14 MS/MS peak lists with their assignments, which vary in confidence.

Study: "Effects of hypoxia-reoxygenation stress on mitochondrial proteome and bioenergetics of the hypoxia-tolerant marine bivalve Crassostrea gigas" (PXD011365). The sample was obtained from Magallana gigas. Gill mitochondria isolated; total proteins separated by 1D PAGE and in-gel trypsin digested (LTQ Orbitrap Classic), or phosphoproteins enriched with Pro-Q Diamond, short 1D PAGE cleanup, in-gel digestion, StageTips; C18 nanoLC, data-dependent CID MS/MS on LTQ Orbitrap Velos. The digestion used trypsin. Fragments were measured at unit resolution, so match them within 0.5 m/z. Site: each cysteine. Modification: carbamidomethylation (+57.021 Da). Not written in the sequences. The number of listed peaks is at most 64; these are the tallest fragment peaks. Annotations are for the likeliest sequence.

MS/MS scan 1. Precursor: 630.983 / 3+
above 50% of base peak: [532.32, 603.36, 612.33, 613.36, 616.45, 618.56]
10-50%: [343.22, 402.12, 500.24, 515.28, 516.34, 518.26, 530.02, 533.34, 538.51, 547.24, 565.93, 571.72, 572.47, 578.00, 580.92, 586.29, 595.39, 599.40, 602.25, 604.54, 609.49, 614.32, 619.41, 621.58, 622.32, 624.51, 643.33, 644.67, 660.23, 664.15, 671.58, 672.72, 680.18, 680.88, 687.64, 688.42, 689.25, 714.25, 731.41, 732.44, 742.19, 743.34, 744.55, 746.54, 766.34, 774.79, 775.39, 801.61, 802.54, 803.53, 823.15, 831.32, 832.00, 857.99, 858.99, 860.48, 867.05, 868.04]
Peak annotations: none made
Possible peptides: unidentified

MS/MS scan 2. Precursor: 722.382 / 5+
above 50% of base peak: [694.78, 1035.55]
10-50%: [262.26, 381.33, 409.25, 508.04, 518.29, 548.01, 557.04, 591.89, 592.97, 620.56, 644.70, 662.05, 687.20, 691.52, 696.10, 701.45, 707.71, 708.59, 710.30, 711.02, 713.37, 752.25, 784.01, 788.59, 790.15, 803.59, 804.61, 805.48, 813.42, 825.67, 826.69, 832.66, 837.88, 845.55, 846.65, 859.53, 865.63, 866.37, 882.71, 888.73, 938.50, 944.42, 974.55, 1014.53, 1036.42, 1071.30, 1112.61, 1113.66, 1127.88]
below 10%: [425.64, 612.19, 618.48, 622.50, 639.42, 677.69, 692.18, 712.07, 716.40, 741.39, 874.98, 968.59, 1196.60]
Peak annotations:
716.40 → y7
845.55 → y8 +E
944.42 → y9 +V
1112.61 → y11 +PA
1035.55 → y19(2+)
865.63 → y24(3+)
612.19 → b5
1014.53 → b9
1071.30 → b19(2+)
790.15 → b21(3+) +LI
752.25 → b7-H2O or b20(3+)
846.65 → y8+i
1113.66 → y11+i
Possible peptides:
1. YVIHVASPFPTQ(+0.98)TPKEESELIQPAVEGTQAVLK | 35%
2. YVIHVASPFPTQTPKEESELIQ(+0.98)PAVEGTQAVLK | 30%
3. YVIHVASPFPTQTPKEESELIQPAVEGTQAVLK with an M+1 precursor | 10%

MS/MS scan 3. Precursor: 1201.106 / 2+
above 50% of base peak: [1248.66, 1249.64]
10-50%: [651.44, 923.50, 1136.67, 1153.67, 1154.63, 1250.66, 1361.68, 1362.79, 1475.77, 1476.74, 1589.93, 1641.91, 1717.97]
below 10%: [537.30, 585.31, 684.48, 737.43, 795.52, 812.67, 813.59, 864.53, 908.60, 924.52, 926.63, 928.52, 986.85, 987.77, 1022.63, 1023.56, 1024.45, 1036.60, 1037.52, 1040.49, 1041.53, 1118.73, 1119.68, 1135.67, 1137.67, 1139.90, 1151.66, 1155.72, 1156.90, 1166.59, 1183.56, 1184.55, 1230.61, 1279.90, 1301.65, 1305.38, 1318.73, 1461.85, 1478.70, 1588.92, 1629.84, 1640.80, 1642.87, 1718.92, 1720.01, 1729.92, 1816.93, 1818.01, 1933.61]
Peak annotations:
537.30 → y5
737.43 → y7 +TV
923.50 → y9 +GE
1036.60 → y10 +L
1151.66 → y11 +D
1248.66 → y12 +P
1361.68 → y13 +I
1475.77 → y14 +N
1588.92 → y15 +L
1717.97 → y16 +E
1816.93 → y17 +V
585.31 → b6
684.48 → b7 +V
813.59 → b8 +E
926.63 → b9 +L
1040.49 → b10 +N
1153.67 → b11 +I
1478.70 → b14 +PDL
1230.61 → y12-H2O
795.52 → b8-H2O
908.60 → b9-H2O
1022.63 → b10-H2O
1023.56 → b10-NH3
1135.67 → b11-H2O
1136.67 → b11-NH3
1461.85 → b14-NH3
924.52 → y9+i
1024.45 → b10-NH3+i
1037.52 → y10+i
1041.53 → b10+i
1137.67 → b11-NH3+i
1154.63 → b11+i
1249.64 → y12+i
1362.79 → y13+i
1476.74 → y14+i
1589.93 → y15+i
1718.92 → y16+i
1818.01 → y17+i
Possible peptides:
1. APSTIDVELNIPDLGETVTDSSK | 99%
Explained intensity: 77%
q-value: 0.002

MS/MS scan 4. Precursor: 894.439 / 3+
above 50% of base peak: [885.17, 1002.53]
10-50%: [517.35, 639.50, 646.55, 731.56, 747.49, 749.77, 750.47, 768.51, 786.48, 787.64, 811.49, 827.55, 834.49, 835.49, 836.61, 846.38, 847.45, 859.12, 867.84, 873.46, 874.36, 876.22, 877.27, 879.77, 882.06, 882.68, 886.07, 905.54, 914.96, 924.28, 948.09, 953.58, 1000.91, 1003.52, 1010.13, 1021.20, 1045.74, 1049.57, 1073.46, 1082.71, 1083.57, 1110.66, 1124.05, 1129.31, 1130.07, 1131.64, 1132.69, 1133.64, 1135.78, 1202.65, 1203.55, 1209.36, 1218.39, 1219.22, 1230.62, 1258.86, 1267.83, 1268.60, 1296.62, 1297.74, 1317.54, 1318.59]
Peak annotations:
517.35 → y5
646.55 → y6 +E
747.49 → y7 +T
834.49 → y8 +S
905.54 → y9 +A
948.09 → y18(2+)
786.48 → b8
924.28 → b18(2+)
1082.71 → b21(2+) +STE
1218.39 → b24(2+) +TGL
1267.83 → b25(2+) +V
768.51 → b8-H2O
1258.86 → b25-H2O(2+)
787.64 → b8+i
835.49 → y8+i
Possible peptides:
1. KALMAASIPAESSEEMEASTETGLVK with an M+1 precursor | 90%
Explained intensity: 26%
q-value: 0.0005

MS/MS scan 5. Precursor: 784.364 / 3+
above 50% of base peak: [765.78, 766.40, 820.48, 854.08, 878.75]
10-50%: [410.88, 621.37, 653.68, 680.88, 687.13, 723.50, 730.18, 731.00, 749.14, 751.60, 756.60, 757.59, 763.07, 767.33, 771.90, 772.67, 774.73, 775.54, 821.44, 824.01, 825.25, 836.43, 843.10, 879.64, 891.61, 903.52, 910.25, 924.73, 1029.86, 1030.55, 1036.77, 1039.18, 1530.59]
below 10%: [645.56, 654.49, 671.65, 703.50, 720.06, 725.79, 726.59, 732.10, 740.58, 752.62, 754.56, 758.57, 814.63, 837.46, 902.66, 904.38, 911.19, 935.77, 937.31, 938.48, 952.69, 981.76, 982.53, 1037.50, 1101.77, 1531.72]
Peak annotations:
723.50 → y6
820.48 → y7 +P
410.88 → y7(2+)
891.61 → y8 +A
910.25 → b7
680.88 → b11(2+)
730.18 → b12(2+) +V
1530.59 → b13 +A
765.78 → b13(2+)
814.63 → b14(2+) +P
1030.55 → y10-NH3
854.08 → b15-H2O(2+)
902.66 → b16-H2O(2+)
821.44 → y7+i
911.19 → b7+i
1531.72 → b13+i
Possible peptides:
1. QFDQPMYYETGVAPPPQEPR with an M+1 precursor | 90%
Explained intensity: 39%
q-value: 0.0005

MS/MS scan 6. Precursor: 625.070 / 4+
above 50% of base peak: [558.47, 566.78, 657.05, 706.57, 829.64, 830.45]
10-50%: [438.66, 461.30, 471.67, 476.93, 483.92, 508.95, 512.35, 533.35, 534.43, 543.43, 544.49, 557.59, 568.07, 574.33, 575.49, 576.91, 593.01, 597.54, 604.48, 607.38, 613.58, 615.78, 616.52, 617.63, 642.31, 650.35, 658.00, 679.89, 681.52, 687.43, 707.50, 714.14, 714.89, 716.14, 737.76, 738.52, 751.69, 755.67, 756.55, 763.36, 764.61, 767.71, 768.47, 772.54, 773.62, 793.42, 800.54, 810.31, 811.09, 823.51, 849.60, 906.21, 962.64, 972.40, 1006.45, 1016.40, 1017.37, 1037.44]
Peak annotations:
483.92 → y8(2+)
576.91 → y10(2+) +SV
657.05 → y11(2+) +C
706.57 → y12(2+) +V
763.36 → y13(2+) +I
962.64 → y17(2+)
972.40 → b10
543.43 → b11(2+) +I
593.01 → b12(2+) +V
Possible peptides:
1. GDLASEKGDVIVCSVAQDLHLNR with an M+1 precursor | 85%
Explained intensity: 22%
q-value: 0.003

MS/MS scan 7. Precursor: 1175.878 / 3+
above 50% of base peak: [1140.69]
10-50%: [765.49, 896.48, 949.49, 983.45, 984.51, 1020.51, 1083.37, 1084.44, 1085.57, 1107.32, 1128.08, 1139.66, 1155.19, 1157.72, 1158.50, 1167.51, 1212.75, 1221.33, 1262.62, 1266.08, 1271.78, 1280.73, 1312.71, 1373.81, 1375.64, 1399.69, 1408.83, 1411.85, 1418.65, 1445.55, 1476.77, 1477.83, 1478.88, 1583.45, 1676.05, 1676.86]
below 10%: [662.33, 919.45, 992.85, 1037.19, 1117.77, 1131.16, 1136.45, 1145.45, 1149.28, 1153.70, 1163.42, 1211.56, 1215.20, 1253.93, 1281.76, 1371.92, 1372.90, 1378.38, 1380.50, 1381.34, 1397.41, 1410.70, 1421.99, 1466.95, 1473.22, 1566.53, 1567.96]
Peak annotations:
765.49 → y6
896.48 → y7 +M
983.45 → y8 +S
1084.44 → y9 +T
1312.71 → y11 +DL
1399.69 → y12 +S
1139.66 → y19(2+)
1375.64 → b13
949.49 → b17(2+)
1107.32 → b20(2+) +DLS
1221.33 → b22(2+) +DL
1271.78 → b23(2+) +T
1676.05 → b30(2+)
984.51 → y8+i
1085.57 → y9+i
Possible peptides:
1. GLATFSLTEDVLKDEYDDLSDLTSMQM(+15.99)ESVR with an M+1 precursor | 60%

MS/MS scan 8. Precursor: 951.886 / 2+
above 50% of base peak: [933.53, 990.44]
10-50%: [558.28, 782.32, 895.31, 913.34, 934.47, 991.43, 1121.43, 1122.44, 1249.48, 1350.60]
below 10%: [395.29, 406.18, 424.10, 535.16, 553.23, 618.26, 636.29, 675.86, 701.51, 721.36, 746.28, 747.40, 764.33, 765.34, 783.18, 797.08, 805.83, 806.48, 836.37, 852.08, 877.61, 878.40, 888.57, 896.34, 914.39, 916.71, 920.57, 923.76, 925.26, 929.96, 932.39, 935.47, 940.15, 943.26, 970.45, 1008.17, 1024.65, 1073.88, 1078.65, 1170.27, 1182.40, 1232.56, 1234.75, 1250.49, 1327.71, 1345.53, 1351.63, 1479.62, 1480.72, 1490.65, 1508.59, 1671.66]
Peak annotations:
395.29 → y3 +YGR
558.28 → y4 +Y
721.36 → y5 +Y
836.37 → y6 +D
933.53 → y7 +P
990.44 → y8 +G
1121.43 → y9 +M
1249.48 → y10 +Q
1350.60 → y11 +T
675.86 → y11(2+)
1479.62 → y12 +E
805.83 → y13(2+) +M
424.10 → b3 +EYM
553.23 → b4 +E
782.32 → b6 +TQ
913.34 → b7 +M
970.45 → b8 +G
1182.40 → b10 +PD
1345.53 → b11 +Y
1508.59 → b12 +Y
1671.66 → b13 +Y
1232.56 → y10-NH3
406.18 → b3-H2O
535.16 → b4-H2O
636.29 → b5-H2O
764.33 → b6-H2O
895.31 → b7-H2O
1490.65 → b12-H2O
783.18 → b6+i
914.39 → b7+i
934.47 → y7+i
991.43 → y8+i
1122.44 → y9+i
1250.49 → y10+i
1351.63 → y11+i
1480.72 → y12+i
Possible peptides:
1. EYMETQMGPDYYYGR | 99%
Explained intensity: 82%
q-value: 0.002

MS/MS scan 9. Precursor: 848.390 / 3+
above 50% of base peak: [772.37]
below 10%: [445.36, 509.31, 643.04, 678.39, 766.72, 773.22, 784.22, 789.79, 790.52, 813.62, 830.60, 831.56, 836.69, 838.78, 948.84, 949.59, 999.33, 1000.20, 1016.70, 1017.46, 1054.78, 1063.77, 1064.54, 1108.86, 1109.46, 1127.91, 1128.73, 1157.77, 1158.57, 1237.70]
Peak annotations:
643.04 → y11(2+)
1016.70 → y17(2+)
1157.77 → y20(2+) +PGQ
772.37 → y20(3+)
999.33 → y8-H2O
1063.77 → b19-H2O(2+)
Possible peptides:
1. DLPGQYQEQQAPGIYENDPSHR with an M+1 precursor | 70%
2. DLPGQYQEQQ(+0.98)APGIYENDPSHR | 5%
3. DLPGQYQEQ(+0.98)QAPGIYENDPSHR | 5%

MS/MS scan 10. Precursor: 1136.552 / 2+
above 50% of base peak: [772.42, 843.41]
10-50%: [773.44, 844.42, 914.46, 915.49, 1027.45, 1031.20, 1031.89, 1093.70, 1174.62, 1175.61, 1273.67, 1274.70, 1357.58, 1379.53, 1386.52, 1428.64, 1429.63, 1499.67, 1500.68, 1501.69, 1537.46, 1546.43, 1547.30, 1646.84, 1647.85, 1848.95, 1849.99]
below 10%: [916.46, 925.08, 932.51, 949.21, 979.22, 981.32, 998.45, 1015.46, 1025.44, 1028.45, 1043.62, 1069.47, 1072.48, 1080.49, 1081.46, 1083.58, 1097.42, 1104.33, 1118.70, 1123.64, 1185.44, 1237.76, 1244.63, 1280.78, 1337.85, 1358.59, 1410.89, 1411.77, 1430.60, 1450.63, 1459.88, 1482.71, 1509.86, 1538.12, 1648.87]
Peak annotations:
772.42 → y7
843.41 → y8 +A
914.46 → y9 +A
1027.45 → y10 +L
1174.62 → y11 +F
1273.67 → y12 +V
1646.84 → y15 +PYI
1043.62 → y18(2+) +EYM(+15.99)
998.45 → b8
1097.42 → b9 +V
1244.63 → b10 +F
1357.58 → b11 +L
1428.64 → b12 +A
1499.67 → b13 +A
981.32 → b8-NH3
1080.49 → b9-NH3
1411.77 → b12-NH3
1482.71 → b13-NH3
1069.47 → a9
773.44 → y7+i
844.42 → y8+i
915.49 → y9+i
1028.45 → y10+i
1175.61 → y11+i
1274.70 → y12+i
1358.59 → b11+i
1429.63 → b12+i
1500.68 → b13+i
1647.85 → y15+i
Possible peptides:
1. NAEYM(+15.99)PYIVFLAAPSADVQR with an M+1 precursor | 65%
2. NAEYM(+15.99)PYIVFLAAPSADVQ(+0.98)R | 15%

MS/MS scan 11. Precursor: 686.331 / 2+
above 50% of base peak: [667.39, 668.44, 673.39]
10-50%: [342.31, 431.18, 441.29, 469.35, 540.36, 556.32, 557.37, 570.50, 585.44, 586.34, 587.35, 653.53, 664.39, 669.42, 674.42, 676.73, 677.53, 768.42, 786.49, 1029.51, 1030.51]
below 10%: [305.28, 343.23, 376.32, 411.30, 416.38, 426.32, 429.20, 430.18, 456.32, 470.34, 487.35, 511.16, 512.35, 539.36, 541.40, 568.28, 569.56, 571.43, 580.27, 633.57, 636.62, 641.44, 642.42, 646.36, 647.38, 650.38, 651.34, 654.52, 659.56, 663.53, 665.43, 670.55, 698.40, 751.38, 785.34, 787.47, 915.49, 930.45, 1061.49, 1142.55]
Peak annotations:
586.34 → y5
673.39 → y6 +S
786.49 → y7 +L
915.49 → y8 +E
1029.51 → y9 +N
1142.55 → y10 +L
342.31 → b3 +NNL
456.32 → b4 +N
585.44 → b5 +E
698.40 → b6 +L
785.34 → b7 +S
568.28 → b5-NH3
768.42 → b7-NH3 or y7-H2O
676.73 → precursor-H2O(2+)
587.35 → y5+i
674.42 → y6+i
787.47 → y7+i
1030.51 → y9+i
Possible peptides:
1. NNLNELSPNEAR with an M+1 precursor | 30%

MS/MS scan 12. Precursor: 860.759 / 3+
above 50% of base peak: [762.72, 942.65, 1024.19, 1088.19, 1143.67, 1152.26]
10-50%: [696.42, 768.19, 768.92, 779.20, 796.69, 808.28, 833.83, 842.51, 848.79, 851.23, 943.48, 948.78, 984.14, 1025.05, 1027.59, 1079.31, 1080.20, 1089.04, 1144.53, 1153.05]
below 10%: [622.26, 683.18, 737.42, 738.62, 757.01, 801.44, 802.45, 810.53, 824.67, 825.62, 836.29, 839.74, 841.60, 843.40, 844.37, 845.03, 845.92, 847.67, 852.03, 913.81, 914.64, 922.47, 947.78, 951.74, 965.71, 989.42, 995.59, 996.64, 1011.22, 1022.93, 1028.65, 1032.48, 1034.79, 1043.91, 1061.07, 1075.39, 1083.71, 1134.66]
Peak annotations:
622.26 → y5
737.42 → y6 +D
995.59 → y8 +EE
796.69 → y14(2+)
942.65 → y16(2+) +YE
1024.19 → y17(2+) +Y
1088.19 → y18(2+) +Q
1152.26 → y19(2+) +Q
696.42 → b5
Possible peptides:
1. YIQQYYEDILAALEEDEFAKK with an M+1 precursor | 90%
Explained intensity: 33%
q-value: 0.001

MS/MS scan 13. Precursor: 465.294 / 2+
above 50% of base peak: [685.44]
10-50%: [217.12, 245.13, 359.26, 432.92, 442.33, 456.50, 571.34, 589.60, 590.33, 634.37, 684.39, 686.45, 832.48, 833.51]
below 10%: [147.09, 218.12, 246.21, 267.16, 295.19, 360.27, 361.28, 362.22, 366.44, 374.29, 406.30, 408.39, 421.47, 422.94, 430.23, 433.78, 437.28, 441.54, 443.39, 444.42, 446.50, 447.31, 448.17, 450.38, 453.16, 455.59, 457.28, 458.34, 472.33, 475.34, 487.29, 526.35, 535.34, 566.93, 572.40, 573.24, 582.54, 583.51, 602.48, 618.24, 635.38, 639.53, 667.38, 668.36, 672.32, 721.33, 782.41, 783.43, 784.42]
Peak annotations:
147.09 → y1 +K
246.21 → y2 +V
472.33 → y4 +IL
685.44 → y6 +NV
832.48 → y7 +F
245.13 → b2 +PF
458.34 → b4 +NV
684.39 → b6 +IL
783.43 → b7 +V
667.38 → b6-NH3
217.12 → a2
430.23 → a4
359.26 → y3 or b3
571.34 → b5 or y5
456.50 → precursor-H2O(2+)
686.45 → y6+i
784.42 → b7+i
833.51 → y7+i
Possible peptides:
1. PFNVILVK | 99%
Explained intensity: 58%
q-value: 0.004

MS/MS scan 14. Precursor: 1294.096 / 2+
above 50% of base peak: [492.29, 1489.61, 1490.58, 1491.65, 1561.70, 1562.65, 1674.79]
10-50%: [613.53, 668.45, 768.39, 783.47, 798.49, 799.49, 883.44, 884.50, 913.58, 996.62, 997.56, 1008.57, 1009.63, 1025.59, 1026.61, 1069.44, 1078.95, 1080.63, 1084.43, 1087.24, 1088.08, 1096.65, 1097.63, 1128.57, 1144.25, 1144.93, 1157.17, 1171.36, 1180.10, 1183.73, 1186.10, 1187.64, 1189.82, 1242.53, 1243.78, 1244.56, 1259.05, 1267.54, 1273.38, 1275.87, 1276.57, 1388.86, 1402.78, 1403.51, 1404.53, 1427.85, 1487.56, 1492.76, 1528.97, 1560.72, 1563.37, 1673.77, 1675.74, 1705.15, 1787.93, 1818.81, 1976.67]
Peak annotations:
1128.57 → y9
1403.51 → y11 +CD
1490.58 → y12 +S
1561.70 → y13 +A
1674.79 → y14 +L
1787.93 → y15 +L
1180.10 → y21(2+)
668.45 → b7
1025.59 → b10 +MLL
1096.65 → b11 +A
1183.73 → b12 +S
492.29 → b5-H2O
1008.57 → b10-NH3
997.56 → a10
1404.53 → y11+i
1491.65 → y12+i
1562.65 → y13+i
1675.74 → y14+i
Possible peptides:
1. NIANPTGMLLASCDM(+15.99)LNYIGCNK with an M+1 precursor | 80%
2. NIANPTGMLLASCDM(+15.99)LDYIGCNK | 10%
3. NIAN(+0.98)PTGMLLASCDM(+15.99)LNYIGCNK | 5%